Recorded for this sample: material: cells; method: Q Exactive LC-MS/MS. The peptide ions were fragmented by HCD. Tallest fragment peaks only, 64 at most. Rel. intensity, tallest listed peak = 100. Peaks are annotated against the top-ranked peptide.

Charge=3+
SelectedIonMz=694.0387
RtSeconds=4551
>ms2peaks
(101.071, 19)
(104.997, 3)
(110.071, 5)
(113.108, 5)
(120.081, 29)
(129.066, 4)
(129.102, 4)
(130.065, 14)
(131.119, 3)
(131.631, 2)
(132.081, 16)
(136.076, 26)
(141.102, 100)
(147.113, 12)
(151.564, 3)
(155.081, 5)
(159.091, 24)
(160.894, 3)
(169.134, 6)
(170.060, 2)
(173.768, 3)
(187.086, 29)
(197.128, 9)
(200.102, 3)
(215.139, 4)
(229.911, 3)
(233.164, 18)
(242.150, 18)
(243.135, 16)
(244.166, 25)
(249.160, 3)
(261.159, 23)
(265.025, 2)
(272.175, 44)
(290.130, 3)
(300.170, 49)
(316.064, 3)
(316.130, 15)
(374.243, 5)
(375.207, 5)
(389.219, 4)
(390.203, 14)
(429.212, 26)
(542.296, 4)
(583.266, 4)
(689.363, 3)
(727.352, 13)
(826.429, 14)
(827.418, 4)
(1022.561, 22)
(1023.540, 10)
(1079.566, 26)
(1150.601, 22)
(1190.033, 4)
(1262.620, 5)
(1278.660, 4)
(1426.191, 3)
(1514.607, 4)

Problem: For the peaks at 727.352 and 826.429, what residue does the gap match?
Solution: A residue mass of 99.068, that of valine (V), matches the observed gap of 99.077.

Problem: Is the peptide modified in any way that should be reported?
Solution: The answer is no.

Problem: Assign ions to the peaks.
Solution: 147.113 = y1; 244.166 = y2; 375.207 = y3; 727.352 = y6; 826.429 = y7; 1079.566 = y10; 1150.601 = y11; 1278.660 = y12; 300.170 = b2; 429.212 = b3; 542.296 = b4; 689.363 = b5; 129.102 = y1-H2O; 272.175 = a2; 129.066 = internal AG; 155.081 = internal GP; 169.134 = internal PV-CO; 197.128 = internal PV; 200.102 = internal QA; 215.139 = internal EL-CO; 233.164 = internal LF-CO; 242.150 = internal LQ; 243.135 = internal EL; 261.159 = internal LF; 316.130 = internal WE; 374.243 = internal LFL; 389.219 = internal FLQ; 390.203 = internal ELF; 101.071 = imm Q; 110.071 = imm H; 120.081 = imm F; 159.091 = imm W

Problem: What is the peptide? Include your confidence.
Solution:
#1 LWELFLQAGPVVNTHMPK, probability 99%